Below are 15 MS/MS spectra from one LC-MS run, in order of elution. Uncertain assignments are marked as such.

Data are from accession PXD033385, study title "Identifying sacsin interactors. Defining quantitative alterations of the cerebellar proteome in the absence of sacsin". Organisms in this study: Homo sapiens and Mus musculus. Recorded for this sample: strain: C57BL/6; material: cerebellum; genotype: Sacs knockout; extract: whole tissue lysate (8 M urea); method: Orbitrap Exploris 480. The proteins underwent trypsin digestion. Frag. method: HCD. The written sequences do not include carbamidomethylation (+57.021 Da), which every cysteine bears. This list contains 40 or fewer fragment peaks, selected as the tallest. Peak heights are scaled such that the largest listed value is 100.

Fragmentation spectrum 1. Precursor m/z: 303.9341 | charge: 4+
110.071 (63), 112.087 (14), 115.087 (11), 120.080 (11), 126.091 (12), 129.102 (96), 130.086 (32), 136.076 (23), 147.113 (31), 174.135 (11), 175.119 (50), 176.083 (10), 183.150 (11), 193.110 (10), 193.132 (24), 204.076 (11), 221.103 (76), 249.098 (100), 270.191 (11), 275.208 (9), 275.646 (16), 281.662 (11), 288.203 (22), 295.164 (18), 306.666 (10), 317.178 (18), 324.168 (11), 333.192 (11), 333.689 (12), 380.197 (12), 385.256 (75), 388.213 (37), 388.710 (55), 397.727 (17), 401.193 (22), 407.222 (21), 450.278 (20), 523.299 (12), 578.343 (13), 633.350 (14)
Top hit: KKMPLTEPLR, 60% or anything else, 40%
Peak identities:
110.071 (63) ?, 112.087 (14) imm(R-NH3), 115.087 (11) ?, 120.080 (11) ?, 126.091 (12) ?, 129.102 (96) b2++, 130.086 (32) b3+++, 136.076 (23) ?, 147.113 (31) ?, 174.135 (11) ?, 175.119 (50) y1, 176.083 (10) ?, 183.150 (11) ?, 193.110 (10) ?, 193.132 (24) y3++, 204.076 (11) ?, 221.103 (76) ?, 249.098 (100) ?, 270.191 (11) y2-H2O, 275.208 (9) ?, 275.646 (16) ?, 281.662 (11) ?, 288.203 (22) y2, 295.164 (18) ?, 306.666 (10) ?, 317.178 (18) ?, 324.168 (11) ?, 333.192 (11) ?, 333.689 (12) ?, 380.197 (12) ?, 385.256 (75) y3, 388.213 (37) ?, 388.710 (55) ?, 397.727 (17) ?, 401.193 (22) ?, 407.222 (21) ?, 450.278 (20) ?, 523.299 (12) ?, 578.343 (13) ?, 633.350 (14) ?

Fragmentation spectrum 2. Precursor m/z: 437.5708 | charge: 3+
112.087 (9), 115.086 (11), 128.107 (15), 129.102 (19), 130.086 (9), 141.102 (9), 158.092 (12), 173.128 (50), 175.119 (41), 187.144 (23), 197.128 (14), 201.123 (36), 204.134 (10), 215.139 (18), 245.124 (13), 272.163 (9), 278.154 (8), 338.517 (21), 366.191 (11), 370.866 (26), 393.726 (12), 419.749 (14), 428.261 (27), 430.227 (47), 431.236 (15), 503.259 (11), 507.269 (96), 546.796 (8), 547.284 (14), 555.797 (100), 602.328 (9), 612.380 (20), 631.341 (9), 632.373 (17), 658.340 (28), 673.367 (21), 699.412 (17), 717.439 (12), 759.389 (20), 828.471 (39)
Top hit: unknown

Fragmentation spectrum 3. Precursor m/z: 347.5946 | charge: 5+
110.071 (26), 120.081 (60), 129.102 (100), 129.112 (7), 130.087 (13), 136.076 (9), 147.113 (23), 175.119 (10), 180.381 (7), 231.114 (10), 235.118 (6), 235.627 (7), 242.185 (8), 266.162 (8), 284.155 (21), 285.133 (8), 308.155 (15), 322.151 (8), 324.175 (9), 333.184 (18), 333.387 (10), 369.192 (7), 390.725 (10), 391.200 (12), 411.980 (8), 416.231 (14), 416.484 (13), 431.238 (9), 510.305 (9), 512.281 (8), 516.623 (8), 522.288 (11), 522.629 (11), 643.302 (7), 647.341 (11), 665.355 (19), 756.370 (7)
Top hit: no reliable match

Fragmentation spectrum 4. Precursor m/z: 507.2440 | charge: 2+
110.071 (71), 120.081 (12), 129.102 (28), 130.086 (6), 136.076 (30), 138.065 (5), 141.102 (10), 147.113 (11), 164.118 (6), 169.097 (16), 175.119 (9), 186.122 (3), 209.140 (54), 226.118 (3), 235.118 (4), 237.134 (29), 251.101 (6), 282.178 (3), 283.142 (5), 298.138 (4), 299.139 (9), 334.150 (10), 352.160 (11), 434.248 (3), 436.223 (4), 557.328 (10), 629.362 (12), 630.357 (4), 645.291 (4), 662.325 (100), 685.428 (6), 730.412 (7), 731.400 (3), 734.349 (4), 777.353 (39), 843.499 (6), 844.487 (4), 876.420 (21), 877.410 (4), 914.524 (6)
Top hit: HVDSEGEIK, 35% or anything else, 65%
Peak identities:
110.071 (71) imm(H), 120.081 (12) ?, 129.102 (28) y1-H2O, 130.086 (6) y1-NH3, 136.076 (30) ?, 138.065 (5) ?, 141.102 (10) ?, 147.113 (11) y1, 164.118 (6) ?, 169.097 (16) ?, 175.119 (9) ?, 186.122 (3) ?, 209.140 (54) a2, 226.118 (3) ?, 235.118 (4) ?, 237.134 (29) b2, 251.101 (6) ?, 282.178 (3) ?, 283.142 (5) ?, 298.138 (4) ?, 299.139 (9) ?, 334.150 (10) b3-H2O, 352.160 (11) b3, 434.248 (3) ?, 436.223 (4) ?, 557.328 (10) ?, 629.362 (12) ?, 630.357 (4) ?, 645.291 (4) y6-NH3, 662.325 (100) y6, 685.428 (6) ?, 730.412 (7) ?, 731.400 (3) ?, 734.349 (4) ?, 777.353 (39) y7, 843.499 (6) ?, 844.487 (4) ?, 876.420 (21) y8, 877.410 (4) ?, 914.524 (6) ?

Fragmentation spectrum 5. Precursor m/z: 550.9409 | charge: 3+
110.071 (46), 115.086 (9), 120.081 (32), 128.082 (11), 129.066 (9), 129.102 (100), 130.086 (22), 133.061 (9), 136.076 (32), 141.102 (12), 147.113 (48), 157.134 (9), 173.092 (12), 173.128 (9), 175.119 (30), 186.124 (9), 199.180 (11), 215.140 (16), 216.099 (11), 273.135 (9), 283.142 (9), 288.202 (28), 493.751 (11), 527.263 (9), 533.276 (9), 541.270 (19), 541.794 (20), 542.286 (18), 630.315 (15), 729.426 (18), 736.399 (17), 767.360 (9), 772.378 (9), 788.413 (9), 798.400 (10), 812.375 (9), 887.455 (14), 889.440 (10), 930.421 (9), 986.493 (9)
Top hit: none found

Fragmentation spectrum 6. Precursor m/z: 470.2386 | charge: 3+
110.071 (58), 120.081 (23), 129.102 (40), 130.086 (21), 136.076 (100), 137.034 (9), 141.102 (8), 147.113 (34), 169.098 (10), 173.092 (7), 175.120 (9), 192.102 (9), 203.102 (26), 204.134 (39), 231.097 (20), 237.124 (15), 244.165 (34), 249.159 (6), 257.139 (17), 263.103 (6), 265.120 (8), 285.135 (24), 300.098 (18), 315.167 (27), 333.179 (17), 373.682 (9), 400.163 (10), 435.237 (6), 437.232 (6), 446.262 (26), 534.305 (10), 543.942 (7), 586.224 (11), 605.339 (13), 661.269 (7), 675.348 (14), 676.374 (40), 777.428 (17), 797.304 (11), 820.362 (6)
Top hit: none found
Seems to contain ions of: YTAAVPYR [z=2] - y1 (175.120) | b2 (265.120) | y3 (435.237) | y4 (534.305) | y5 (605.339) | y6 (676.374) | y7 (777.428)

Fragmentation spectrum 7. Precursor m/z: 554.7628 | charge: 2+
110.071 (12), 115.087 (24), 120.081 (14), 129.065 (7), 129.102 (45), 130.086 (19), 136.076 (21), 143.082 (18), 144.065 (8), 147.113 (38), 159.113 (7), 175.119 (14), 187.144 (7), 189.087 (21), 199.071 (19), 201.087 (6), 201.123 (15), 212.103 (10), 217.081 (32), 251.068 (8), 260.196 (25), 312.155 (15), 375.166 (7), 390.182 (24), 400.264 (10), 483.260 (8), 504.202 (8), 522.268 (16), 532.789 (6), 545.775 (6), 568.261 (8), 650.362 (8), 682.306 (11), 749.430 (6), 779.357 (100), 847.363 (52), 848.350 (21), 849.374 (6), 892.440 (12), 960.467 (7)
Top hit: DTLPNYEEK, 90%
Matched intensity: 54% | Cleavages seen: 5 of 8
Peak identities:
110.071 (12) ?, 115.087 (24) ?, 120.081 (14) ?, 129.065 (7) ?, 129.102 (45) y1-H2O, 130.086 (19) y1-NH3, 136.076 (21) imm(Y), 143.082 (18) ?, 144.065 (8) ?, 147.113 (38) y1, 159.113 (7) ?, 175.119 (14) ?, 187.144 (7) ?, 189.087 (21) a2, 199.071 (19) b2-H2O, 201.087 (6) ?, 201.123 (15) ?, 212.103 (10) internal PN, 217.081 (32) b2, 251.068 (8) ?, 260.196 (25) ?, 312.155 (15) b3-H2O, 375.166 (7) internal PNY, 390.182 (24) y6++, 400.264 (10) ?, 483.260 (8) ?, 504.202 (8) ?, 522.268 (16) ?, 532.789 (6) ?, 545.775 (6) ?, 568.261 (8) y4, 650.362 (8) ?, 682.306 (11) y5, 749.430 (6) ?, 779.357 (100) y6, 847.363 (52) ?, 848.350 (21) ?, 849.374 (6) ?, 892.440 (12) y7, 960.467 (7) ?

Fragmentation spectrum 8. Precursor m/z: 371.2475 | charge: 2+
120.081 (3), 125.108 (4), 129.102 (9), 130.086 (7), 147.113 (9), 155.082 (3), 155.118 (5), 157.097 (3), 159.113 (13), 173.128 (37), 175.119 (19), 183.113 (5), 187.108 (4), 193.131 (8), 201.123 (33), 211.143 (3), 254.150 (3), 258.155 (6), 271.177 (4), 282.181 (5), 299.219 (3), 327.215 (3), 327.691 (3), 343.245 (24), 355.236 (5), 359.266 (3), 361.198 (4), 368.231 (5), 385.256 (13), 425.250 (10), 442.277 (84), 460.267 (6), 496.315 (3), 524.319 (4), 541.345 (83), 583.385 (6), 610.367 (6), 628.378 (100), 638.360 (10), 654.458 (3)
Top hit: LPATLVK, 45% or PLATVLK, 20% or anything else, 35%
Different peptides fit this precursor.
Peak identities (top candidate):
120.081 (3) ?, 125.108 (4) ?, 129.102 (9) y1-H2O, 130.086 (7) y1-NH3, 147.113 (9) y1, 155.082 (3) ?, 155.118 (5) ?, 157.097 (3) ?, 159.113 (13) ?, 173.128 (37) ?, 175.119 (19) ?, 183.113 (5) ?, 187.108 (4) ?, 193.131 (8) b2-H2O, 201.123 (33) ?, 211.143 (3) b2, 254.150 (3) ?, 258.155 (6) ?, 271.177 (4) ?, 282.181 (5) b3, 299.219 (3) ?, 327.215 (3) ?, 327.691 (3) ?, 343.245 (24) ?, 355.236 (5) ?, 359.266 (3) y3, 361.198 (4) ?, 368.231 (5) ?, 385.256 (13) ?, 425.250 (10) ?, 442.277 (84) ?, 460.267 (6) ?, 496.315 (3) b5, 524.319 (4) ?, 541.345 (83) ?, 583.385 (6) ?, 610.367 (6) ?, 628.378 (100) ?, 638.360 (10) ?, 654.458 (3) ?

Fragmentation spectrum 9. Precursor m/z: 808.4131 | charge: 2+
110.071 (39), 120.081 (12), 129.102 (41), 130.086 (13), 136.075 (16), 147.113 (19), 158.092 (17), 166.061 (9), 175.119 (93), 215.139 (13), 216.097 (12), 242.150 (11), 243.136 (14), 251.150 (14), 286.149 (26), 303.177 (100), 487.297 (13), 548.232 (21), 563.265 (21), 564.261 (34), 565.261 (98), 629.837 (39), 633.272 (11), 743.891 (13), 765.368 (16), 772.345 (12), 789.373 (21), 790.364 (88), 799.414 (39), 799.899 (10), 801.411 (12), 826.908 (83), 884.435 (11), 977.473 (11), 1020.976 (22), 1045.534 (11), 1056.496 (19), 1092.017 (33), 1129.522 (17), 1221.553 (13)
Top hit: ELDGRLQMADQIAR, 80% or anything else, 20%
Peak identities:
110.071 (39) ?, 120.081 (12) ?, 129.102 (41) ?, 130.086 (13) ?, 136.075 (16) ?, 147.113 (19) ?, 158.092 (17) y1-NH3, 166.061 (9) ?, 175.119 (93) y1, 215.139 (13) a2, 216.097 (12) ?, 242.150 (11) ?, 243.136 (14) b2, 251.150 (14) ?, 286.149 (26) ?, 303.177 (100) ?, 487.297 (13) y4, 548.232 (21) ?, 563.265 (21) ?, 564.261 (34) ?, 565.261 (98) b10++, 629.837 (39) y11++, 633.272 (11) ?, 743.891 (13) y13++, 765.368 (16) ?, 772.345 (12) ?, 789.373 (21) ?, 790.364 (88) ?, 799.414 (39) parent-H2O++, 799.899 (10) parent-NH3++, 801.411 (12) ?, 826.908 (83) ?, 884.435 (11) ?, 977.473 (11) ?, 1020.976 (22) ?, 1045.534 (11) y9, 1056.496 (19) ?, 1092.017 (33) ?, 1129.522 (17) b10, 1221.553 (13) ?

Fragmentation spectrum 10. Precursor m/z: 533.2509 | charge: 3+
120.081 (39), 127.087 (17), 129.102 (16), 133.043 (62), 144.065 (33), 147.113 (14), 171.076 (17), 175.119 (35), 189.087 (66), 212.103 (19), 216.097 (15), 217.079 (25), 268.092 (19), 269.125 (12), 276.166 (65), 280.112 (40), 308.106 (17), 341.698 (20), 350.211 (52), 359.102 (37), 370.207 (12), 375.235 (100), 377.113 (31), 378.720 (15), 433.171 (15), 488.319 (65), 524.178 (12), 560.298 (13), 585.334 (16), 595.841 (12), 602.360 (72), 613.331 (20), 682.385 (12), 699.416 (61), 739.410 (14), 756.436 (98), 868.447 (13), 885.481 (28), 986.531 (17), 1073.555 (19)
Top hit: not identified

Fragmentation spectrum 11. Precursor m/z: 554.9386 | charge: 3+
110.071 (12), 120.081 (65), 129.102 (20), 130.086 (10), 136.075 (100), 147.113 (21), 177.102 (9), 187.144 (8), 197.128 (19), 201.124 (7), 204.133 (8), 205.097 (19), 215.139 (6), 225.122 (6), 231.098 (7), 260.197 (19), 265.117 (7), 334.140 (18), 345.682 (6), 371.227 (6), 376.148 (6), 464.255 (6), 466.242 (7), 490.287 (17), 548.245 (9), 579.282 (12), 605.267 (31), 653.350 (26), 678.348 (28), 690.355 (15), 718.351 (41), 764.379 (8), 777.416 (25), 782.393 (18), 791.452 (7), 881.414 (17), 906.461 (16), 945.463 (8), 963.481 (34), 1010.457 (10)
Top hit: PENESVQTSAETNKK selected as M+1, 25% or anything else, 75%
Peak identities:
110.071 (12) ?, 120.081 (65) ?, 129.102 (20) y1-H2O, 130.086 (10) y1-NH3, 136.075 (100) ?, 147.113 (21) y1, 177.102 (9) ?, 187.144 (8) ?, 197.128 (19) ?, 201.124 (7) ?, 204.133 (8) ?, 205.097 (19) ?, 215.139 (6) ?, 225.122 (6) ?, 231.098 (7) ?, 260.197 (19) ?, 265.117 (7) ?, 334.140 (18) ?, 345.682 (6) ?, 371.227 (6) ?, 376.148 (6) ?, 464.255 (6) ?, 466.242 (7) ?, 490.287 (17) ?, 548.245 (9) ?, 579.282 (12) ?, 605.267 (31) ?, 653.350 (26) ?, 678.348 (28) ?, 690.355 (15) ?, 718.351 (41) y13++, 764.379 (8) ?, 777.416 (25) y7, 782.393 (18) ?, 791.452 (7) ?, 881.414 (17) ?, 906.461 (16) ?, 945.463 (8) ?, 963.481 (34) ?, 1010.457 (10) ?

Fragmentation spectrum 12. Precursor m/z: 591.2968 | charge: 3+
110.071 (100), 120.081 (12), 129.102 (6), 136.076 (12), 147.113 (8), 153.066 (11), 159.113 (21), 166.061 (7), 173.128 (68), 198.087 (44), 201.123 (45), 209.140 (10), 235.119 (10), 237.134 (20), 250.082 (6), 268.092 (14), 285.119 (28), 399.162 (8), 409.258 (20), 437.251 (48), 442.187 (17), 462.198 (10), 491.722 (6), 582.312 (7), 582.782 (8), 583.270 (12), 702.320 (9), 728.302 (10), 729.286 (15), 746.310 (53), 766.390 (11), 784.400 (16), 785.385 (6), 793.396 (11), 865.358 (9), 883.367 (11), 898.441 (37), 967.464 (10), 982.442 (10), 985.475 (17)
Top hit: no confident match

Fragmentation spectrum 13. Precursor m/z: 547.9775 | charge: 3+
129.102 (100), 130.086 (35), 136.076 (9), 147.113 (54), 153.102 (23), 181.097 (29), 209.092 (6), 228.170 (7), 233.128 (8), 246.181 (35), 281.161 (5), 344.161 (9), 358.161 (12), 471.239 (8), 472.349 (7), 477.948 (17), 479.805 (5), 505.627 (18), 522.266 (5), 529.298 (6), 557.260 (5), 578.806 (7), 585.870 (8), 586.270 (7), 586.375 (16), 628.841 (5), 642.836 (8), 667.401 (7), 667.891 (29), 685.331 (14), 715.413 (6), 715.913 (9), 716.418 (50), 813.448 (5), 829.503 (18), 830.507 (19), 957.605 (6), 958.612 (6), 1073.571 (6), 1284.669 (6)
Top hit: no reliable match

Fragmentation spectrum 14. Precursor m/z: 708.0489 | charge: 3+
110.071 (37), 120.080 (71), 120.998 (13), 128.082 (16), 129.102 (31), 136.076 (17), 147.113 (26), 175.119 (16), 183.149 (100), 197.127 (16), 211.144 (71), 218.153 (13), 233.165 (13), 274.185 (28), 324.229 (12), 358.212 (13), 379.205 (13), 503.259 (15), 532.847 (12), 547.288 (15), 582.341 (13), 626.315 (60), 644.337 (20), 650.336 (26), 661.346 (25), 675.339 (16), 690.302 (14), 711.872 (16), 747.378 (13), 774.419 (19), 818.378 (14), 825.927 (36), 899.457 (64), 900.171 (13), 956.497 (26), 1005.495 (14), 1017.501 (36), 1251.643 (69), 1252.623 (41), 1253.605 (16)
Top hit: no confident match

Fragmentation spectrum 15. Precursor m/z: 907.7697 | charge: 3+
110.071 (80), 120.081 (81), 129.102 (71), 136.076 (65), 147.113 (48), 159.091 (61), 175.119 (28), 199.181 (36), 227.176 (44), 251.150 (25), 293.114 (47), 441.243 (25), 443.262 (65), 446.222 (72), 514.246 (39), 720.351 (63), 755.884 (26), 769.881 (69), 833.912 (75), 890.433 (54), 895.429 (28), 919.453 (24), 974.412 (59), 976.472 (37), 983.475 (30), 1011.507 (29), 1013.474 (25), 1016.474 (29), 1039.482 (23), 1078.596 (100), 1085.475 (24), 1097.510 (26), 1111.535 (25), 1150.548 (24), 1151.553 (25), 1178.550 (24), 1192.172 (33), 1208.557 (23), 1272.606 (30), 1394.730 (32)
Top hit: no reliable match